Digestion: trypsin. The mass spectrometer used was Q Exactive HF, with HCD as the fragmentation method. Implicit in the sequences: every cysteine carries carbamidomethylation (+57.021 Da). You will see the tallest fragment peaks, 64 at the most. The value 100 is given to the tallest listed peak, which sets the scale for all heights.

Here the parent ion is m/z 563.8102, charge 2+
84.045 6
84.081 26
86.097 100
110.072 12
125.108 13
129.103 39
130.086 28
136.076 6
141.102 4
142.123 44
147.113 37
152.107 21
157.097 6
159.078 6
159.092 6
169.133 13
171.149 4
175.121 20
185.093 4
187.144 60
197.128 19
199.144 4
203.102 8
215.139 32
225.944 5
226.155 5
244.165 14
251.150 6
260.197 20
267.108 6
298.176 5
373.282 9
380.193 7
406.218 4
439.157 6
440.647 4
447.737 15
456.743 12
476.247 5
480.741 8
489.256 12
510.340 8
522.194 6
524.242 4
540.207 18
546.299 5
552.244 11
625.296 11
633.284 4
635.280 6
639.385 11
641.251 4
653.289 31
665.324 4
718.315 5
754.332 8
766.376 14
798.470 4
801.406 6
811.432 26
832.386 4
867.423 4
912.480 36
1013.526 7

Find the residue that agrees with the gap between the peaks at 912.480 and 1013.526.
That is a gap of 101.046, so it matches threonine (T) (residue mass 101.048).

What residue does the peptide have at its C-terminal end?
Lysine (K)

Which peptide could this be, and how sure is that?
LTTGDEHIIK (0.99)

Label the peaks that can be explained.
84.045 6 imm E-H2O
84.081 26 imm K-NH3
86.097 100 imm L/I
110.072 12 imm H
125.108 13 ?
129.103 39 y1-H2O
130.086 28 y1-NH3
136.076 6 ?
141.102 4 ?
142.123 44 ?
147.113 37 y1
152.107 21 ?
157.097 6 ?
159.078 6 internal TG
159.092 6 ?
169.133 13 ?
171.149 4 ?
175.121 20 ?
185.093 4 internal TT-H2O
187.144 60 a2
197.128 19 b2-H2O
199.144 4 ?
203.102 8 internal TT
215.139 32 b2
225.944 5 ?
226.155 5 ?
244.165 14 ?
251.150 6 internal HI
260.197 20 y2
267.108 6 internal EH
298.176 5 b3-H2O
373.282 9 y3
380.193 7 internal EHI
406.218 4 y7²⁺
439.157 6 internal GDEH
440.647 4 ?
447.737 15 y8-H2O²⁺
456.743 12 y8²⁺
476.247 5 ?
480.741 8 ?
489.256 12 ?
510.340 8 y4
522.194 6 ?
524.242 4 ?
540.207 18 ?
546.299 5 ?
552.244 11 ?
625.296 11 ?
633.284 4 ?
635.280 6 ?
639.385 11 y5
641.251 4 ?
653.289 31 ?
665.324 4 ?
718.315 5 ?
754.332 8 b7
766.376 14 ?
798.470 4 ?
801.406 6 ?
811.432 26 y7
832.386 4 ?
867.423 4 b8
912.480 36 y8
1013.526 7 y9

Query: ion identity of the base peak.
m/z 86.097: imm L/I, the immonium ion of leucine or isoleucine.

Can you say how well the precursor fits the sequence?
Theory gives m/z 563.8088; the error is then +2.5 ppm.